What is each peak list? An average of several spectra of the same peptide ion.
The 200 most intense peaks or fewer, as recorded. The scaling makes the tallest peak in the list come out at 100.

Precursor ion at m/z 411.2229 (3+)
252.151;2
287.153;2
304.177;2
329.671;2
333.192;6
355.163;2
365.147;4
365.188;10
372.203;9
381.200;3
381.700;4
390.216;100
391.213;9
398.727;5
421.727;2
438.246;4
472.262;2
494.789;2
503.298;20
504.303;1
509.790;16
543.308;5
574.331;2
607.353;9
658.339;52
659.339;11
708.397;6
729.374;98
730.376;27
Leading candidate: FRPAADAIGTGR
Confidence in the match: almost certain, 99%
Calculated monoisotopic mass: 1230.6469 Da | Matched intensity: 87% | Bonds covered: 7 of 11 | Residues the ladder does not order: F1-R2, P3-A4, T10-R12
Annotated peaks: 390.216 y4, 729.374 b7, 658.339 b6, 730.376 b7 isotope, 503.298 y5, 659.339 b6 isotope, 365.188 b7++, 391.213 y4 isotope, 372.203 y4-H2O, 333.192 y3, 543.308 b5, 287.153 b2-NH3, 252.151 y5++, 355.163 int. PAAD, 304.177 b2, 329.671 b6++, 421.727 b8++, 574.331 y6, 472.262 b4, 504.303 y5 isotope

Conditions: Taxonomy: Zea mays. Ion dissociation was performed by CID.